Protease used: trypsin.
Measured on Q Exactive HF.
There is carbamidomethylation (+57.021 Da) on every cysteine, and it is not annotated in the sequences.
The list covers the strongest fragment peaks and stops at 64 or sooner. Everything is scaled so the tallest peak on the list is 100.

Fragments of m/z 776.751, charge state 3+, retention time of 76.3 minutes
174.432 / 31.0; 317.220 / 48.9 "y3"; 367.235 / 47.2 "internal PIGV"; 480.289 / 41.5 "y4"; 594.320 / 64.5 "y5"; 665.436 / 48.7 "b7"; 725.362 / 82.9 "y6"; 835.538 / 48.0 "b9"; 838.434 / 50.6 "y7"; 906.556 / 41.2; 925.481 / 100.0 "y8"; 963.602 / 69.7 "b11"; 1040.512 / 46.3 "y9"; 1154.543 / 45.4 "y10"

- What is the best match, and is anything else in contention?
  KPIGVLGIGAGPNNDSLMNYGIK
Match confidence: confident, 99%

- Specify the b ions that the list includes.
  b7, b9 and b11.

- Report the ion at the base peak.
  The signal at m/z 925.481 is annotated y8: the last 8 residues (SLMNYGIK), charge 1+.

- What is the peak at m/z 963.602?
  The ion b11 gives the peak at m/z 963.602; it corresponds to the first 11 residues (KPIGVLGIGAG), charge 1+.

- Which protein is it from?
  Polysaccharide pyruvyl transferase domain-containing protein (SP_0355, A0A0H2UNJ0, Streptococcus pneumoniae), residues 106 to 128.